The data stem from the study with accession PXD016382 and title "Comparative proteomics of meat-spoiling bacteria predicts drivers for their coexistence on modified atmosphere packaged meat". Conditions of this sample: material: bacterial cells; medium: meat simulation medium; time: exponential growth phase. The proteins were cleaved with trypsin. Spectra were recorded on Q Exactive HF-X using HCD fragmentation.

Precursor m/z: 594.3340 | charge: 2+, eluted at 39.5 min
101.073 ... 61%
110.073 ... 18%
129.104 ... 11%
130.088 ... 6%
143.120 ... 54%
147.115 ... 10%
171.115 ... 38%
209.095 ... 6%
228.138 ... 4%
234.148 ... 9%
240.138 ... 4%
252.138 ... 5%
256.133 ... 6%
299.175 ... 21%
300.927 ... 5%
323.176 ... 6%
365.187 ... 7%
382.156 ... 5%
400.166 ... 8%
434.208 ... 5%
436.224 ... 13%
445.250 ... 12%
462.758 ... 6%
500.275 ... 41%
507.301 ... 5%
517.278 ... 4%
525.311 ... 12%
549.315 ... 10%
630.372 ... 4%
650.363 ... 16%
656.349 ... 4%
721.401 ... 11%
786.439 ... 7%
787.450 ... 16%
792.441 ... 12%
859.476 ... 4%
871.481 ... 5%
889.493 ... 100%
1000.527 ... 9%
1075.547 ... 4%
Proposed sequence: AVQPAATLAMSK - 99%
Mods: none
Chemical formula: C51H90N14O16S
Monoisotopic mass: 1186.6380 Da
Mass error: +13.0 ppm
Share of listed intensity explained: 80%
Backbone bonds with an ion: 10 of 11
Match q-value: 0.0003
Neutral mass: 1186.653 Da
Peaks accounted for: {"y1": 147.115, "y2": 234.148, "y3": 365.187, "y4": 436.224, "y5": 549.315, "y6": 650.363, "y7": 721.401, "y8": 792.441, "y9": 889.493, "y9^2": 445.250, "b2": 171.115, "b3": 299.175, "y1-18": 129.104, "y1-17": 130.088, "y9-18": 871.481, "y10-17": 1000.527, "y10-18^2": 500.275, "a2": 143.120, "int VQ": 228.138, "int PAA": 240.138, "int PAATLA": 525.311, "imm Q": 101.073}